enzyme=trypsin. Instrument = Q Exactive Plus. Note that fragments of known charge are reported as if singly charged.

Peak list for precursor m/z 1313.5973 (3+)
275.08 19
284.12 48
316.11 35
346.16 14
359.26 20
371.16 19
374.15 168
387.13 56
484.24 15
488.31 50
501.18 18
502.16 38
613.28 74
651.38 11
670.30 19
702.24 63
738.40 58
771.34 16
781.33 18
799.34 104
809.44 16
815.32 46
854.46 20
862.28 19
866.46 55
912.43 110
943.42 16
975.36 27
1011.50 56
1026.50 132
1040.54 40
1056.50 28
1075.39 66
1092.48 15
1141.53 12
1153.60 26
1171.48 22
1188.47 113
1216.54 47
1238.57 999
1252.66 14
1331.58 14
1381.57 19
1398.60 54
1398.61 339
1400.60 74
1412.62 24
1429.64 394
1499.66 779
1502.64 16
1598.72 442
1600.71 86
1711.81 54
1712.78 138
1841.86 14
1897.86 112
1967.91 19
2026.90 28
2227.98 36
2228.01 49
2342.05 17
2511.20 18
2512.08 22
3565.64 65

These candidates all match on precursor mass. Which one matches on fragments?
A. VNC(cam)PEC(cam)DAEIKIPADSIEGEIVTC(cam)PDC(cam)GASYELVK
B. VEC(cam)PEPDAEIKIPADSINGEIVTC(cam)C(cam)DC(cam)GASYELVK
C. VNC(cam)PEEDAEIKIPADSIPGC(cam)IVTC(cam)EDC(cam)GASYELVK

(A)

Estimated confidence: 99%
Annotation:
275.08 internal-NC(cam)
284.12 internal-PAD
316.11 internal-DAE
346.16 a3
359.26 y3
371.16 internal-PADS
374.15 b3
387.13 internal-C(cam)PE
484.24 internal-PADSI
488.31 y4
501.18 internal-NC(cam)PE
502.16 internal-PEC(cam)D
613.28 internal-PADSIE
651.38 y5
702.24 internal-PEC(cam)DAE
738.40 y6
809.44 y7
866.46 y8
1026.50 y9
1075.39 b9
1141.53 y10
1188.47 b10
1238.57 y11
1381.57 y12-NH3
1398.61 y12
1412.62 b12-NH3
1429.64 b12
1499.66 y13
1598.72 y14
1711.81 y15
1712.78 b15
1897.86 y17
2026.90 y18
2227.98 b20
2342.05 y21
3565.64 y32